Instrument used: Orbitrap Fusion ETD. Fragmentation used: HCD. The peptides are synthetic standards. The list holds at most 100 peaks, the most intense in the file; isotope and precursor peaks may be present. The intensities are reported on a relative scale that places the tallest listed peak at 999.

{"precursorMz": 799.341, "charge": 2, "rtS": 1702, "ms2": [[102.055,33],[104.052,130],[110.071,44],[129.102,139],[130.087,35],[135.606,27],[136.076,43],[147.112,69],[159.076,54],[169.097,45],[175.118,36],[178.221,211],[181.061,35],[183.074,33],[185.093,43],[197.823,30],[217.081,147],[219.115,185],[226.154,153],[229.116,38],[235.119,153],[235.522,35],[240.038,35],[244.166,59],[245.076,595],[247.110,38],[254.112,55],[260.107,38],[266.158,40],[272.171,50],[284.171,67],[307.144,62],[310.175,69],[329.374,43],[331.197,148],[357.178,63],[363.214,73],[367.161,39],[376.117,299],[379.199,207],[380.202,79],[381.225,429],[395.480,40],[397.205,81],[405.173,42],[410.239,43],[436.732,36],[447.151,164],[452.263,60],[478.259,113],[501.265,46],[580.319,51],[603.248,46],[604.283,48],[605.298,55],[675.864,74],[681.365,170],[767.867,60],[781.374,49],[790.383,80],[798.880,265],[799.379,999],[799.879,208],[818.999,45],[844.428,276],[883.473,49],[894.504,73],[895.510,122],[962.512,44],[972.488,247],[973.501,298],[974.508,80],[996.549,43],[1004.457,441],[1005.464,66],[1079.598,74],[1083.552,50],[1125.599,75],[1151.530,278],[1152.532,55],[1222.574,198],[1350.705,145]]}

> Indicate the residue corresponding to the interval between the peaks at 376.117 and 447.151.
The interval measures 71.034 and matches alanine (A), residue mass 71.037.

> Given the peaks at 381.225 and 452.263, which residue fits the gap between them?
The interval measures 71.038 and matches alanine (A), residue mass 71.037.

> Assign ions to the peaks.
b2 = 245.076 | y8 = 1004.457 | y3 = 381.225 | b3 = 376.117 | y9 = 1151.530 | y7 = 844.428 | y10 = 1222.574 | int. AF = 219.115 | y6 = 681.365 | b4 = 447.151 | int. PH = 235.119 | a2 = 217.081 | y1-H2O = 129.102 | immonium M = 104.052 | y3-H2O = 363.214 | y1 = 147.112 | y2 = 284.171 | y8+i = 1005.464 | y4 = 452.263 | y9+i = 1152.532 | y5 = 580.319 | int. AP = 169.097 | immonium H = 110.071 | immonium Y = 136.076 | y2-H2O = 266.158 | y1-NH3 = 130.087 | immonium E = 102.055

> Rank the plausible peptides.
{"DEMAFC[Carbamidomethyl]YTQAPHK": 0.99}

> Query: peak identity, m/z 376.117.
m/z 376.117: b3, the first 3 residues (DEM), charge 1+.

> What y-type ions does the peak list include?
y1, y2, y3, y4, y5, y6, y7, y8, y9 and y10.